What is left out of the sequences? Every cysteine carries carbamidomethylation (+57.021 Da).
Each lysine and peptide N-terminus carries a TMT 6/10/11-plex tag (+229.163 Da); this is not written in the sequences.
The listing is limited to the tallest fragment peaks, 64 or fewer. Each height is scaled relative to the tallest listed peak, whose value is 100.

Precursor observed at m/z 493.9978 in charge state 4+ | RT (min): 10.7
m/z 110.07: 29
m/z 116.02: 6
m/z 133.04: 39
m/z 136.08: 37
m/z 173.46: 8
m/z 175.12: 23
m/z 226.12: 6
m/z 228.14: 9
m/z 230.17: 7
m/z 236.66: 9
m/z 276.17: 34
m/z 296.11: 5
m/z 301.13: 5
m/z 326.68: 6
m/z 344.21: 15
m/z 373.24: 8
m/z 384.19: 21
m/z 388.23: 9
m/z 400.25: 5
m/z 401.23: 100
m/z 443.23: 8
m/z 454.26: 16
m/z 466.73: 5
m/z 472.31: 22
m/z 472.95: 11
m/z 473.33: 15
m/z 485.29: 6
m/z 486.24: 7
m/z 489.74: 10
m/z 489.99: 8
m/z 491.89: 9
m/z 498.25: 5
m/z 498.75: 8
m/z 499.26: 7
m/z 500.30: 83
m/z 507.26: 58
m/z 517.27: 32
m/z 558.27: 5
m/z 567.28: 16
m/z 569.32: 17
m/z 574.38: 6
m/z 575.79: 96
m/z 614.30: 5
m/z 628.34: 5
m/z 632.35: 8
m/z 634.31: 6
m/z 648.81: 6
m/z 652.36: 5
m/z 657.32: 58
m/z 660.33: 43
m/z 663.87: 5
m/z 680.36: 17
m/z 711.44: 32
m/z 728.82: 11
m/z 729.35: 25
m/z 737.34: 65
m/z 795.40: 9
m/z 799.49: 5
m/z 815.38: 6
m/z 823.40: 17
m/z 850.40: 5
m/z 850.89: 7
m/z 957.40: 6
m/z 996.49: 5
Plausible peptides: {"NGVCYHQRPDENVR": "99%"}
PTMs: only the fixed ones; Precursor mass error: +4.3 ppm; Intensity explained: 76%; Bonds covered: 12 of 13; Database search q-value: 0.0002; Source protein: Transmembrane protein 190 (TMEM190, Q8WZ59); Observed mass: 1971.962 Da
Identified fragments:
immonium H: 110.07
immonium C(cam): 133.04
immonium Y: 136.08
y1: 175.12
intact tag: 230.17
internal YH: 301.13
b1: 344.21
a2: 373.24
y9 3+: 384.19
y3: 388.23
b2: 401.23
y7 2+: 443.23
a3: 472.31
b10 3+: 486.24
p-NH3 4+: 489.74
p-NH3 4+ isotope: 489.99
y11 3+: 491.89
y8-H2O 2+: 498.25
y8-NH3 2+: 498.75
y4-H2O: 499.26
b3: 500.30
y8 2+: 507.26
y4: 517.27
y9 2+: 575.79
y10-NH3 2+: 648.81
y10 2+: 657.32
b4: 660.33
y11-NH3 2+: 728.82
y6: 729.35
y11 2+: 737.34
a5: 795.40
y13 2+: 815.38
b5: 823.40
b12 2+: 850.40
b12 2+ isotope: 850.89
y8-NH3: 996.49

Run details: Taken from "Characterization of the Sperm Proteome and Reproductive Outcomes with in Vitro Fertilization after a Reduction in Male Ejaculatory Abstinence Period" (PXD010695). Sample origin: Homo sapiens. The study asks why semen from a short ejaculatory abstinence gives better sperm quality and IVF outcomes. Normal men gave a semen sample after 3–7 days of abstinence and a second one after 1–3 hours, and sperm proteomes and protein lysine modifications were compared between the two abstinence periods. Conditions of this sample: material: sperm from semen; clinical group: normal. Proteolytic enzyme: trypsin. Peptides were fragmented with HCD and the spectra were recorded on Orbitrap Fusion.